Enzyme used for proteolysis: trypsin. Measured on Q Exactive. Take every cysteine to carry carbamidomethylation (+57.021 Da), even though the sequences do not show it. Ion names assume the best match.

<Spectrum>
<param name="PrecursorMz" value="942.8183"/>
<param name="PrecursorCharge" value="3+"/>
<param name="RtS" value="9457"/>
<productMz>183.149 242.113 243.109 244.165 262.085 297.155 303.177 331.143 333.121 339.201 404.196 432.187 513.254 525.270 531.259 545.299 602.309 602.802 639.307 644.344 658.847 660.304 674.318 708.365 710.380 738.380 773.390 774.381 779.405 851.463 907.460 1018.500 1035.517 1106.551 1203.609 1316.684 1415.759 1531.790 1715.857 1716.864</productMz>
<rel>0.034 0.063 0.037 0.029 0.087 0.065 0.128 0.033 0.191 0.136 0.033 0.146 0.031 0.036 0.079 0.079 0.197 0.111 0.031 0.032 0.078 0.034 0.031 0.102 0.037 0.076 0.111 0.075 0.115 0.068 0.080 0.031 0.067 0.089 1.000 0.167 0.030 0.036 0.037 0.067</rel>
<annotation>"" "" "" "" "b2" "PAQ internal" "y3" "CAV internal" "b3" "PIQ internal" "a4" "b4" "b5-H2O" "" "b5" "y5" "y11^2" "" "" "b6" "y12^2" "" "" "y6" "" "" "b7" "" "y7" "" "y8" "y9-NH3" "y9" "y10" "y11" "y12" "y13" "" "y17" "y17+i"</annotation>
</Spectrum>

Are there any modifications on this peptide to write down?
Nope.

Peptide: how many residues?
The peptide has 27 residues.

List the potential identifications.
TCAVVLEPIQGEGGVLPAQQAYLEGAR
Confidence in the match: secure, 99%
Other contenders: none close